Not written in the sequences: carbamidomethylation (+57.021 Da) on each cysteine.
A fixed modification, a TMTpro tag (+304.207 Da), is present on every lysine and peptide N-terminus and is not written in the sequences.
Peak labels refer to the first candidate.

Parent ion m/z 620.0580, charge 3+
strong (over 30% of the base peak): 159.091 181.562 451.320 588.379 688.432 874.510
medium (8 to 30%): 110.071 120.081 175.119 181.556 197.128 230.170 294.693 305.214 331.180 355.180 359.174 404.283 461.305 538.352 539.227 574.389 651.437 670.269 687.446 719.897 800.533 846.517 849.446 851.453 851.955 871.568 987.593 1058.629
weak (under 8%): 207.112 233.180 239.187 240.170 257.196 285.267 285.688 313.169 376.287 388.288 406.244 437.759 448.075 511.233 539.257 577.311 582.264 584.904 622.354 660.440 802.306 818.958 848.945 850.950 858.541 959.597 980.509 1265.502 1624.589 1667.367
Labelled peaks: 451.320 is y_1, 588.379 is y_2, 294.693 is y_2²⁺, 687.446 is y_3, 800.533 is y_4, 871.568 is y_5, 404.283 is b_1, 461.305 is b_2, 574.389 is b_3, 688.432 is b_4, 874.510 is b_5, 987.593 is b_6, 1058.629 is b_7, 376.287 is a_1, 660.440 is a_4, 846.517 is a_5, 959.597 is a_6, 110.071 is imm. H, 159.091 is imm. W, 305.214 is tag ion
Interpretation: VGLNWLALVHK - very high, 99%
PTMs: only the fixed ones; Formula: C76[13C]14H146N18[15N]4O19; Cleavages seen: 10 of 10; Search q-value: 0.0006; Protein match: SWI/SNF-related matrix-associated actin-dependent regulator of chromatin subfamily A containing DEAD/H box 1 (SMARCAD1, Q9H4L7); Position in protein: 503-513; Species: Homo sapiens; Order not fixed by the main ion series: none

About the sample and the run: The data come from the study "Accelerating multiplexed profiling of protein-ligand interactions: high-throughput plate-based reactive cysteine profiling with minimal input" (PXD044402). Sample source (organism): Homo sapiens. Conditions of this sample: strain: HEK293T; material: cell lysate; extract: DBIA-labelled cysteine peptides, streptavidin enrichment. Enzymatic digestion was performed using trypsin. Mass spectrometer: Orbitrap Eclipse. Fragmentation method: HCD.